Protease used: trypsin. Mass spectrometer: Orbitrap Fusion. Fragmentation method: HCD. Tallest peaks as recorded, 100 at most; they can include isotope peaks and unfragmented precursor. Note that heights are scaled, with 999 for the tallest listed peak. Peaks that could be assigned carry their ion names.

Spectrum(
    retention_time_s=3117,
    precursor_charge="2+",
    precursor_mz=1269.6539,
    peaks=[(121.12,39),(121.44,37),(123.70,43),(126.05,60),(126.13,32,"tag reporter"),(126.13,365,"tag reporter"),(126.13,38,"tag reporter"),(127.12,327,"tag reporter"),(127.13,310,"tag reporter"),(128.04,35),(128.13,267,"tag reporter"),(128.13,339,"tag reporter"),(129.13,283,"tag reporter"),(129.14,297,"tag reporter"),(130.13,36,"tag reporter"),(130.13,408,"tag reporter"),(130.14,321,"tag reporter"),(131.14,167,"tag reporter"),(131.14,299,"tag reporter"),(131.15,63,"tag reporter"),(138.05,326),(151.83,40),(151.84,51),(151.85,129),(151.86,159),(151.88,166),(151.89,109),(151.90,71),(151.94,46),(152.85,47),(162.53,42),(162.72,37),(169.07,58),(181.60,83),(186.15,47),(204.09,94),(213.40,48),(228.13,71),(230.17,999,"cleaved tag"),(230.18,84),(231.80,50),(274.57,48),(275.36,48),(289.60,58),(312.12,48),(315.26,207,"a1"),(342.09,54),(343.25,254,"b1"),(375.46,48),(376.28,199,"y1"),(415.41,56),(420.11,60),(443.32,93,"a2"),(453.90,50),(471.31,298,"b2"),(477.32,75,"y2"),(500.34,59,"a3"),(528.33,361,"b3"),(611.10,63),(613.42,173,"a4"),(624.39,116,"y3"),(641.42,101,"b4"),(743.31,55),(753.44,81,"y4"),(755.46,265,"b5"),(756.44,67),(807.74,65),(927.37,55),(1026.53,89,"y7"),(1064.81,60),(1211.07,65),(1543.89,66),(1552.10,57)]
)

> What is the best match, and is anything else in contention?
[+229.1629]-LQGINLGLEDDDGTDEFTK[+229.1629] (99%)

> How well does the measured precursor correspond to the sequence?
Theory gives m/z 1269.6524; the error is then +1.2 ppm.

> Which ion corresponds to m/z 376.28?
It is y1 at m/z 376.28: the last residue (K), charge 1+.